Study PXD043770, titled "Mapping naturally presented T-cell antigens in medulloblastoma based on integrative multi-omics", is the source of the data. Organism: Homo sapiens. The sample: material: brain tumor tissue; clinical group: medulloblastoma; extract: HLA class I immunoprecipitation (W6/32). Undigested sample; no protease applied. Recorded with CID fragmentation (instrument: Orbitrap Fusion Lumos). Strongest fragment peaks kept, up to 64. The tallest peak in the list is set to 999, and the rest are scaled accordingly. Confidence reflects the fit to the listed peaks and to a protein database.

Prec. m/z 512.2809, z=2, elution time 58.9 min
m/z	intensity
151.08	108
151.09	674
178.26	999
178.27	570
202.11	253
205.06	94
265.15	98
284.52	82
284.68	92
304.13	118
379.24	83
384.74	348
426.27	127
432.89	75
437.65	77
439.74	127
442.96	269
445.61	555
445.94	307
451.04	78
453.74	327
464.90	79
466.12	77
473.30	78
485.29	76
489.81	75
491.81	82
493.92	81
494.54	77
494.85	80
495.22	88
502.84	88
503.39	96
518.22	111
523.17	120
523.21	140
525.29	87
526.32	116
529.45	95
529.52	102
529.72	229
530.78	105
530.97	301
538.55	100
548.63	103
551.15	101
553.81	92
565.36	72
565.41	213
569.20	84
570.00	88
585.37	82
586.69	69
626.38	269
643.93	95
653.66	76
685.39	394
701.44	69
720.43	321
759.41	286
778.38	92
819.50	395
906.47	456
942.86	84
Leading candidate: GM(ox)VDVKIFV - confident
Mods: oxidation on M2 | Calculated mass: 1022.5471 Da | Explained intensity: 19% | Bond coverage: 5 of 8 | Species: Homo sapiens | Measured neutral mass: 1022.547 Da | Residues the ladder does not order: G1-M2, D4-V5, K6-I7
Peak annotations: 205.06 -> b2, 265.15 -> y2, 304.13 -> b3, 453.74 -> b8++, 518.22 -> b5, 720.43 -> y6, 759.41 -> b7, 819.50 -> y7, 906.47 -> b8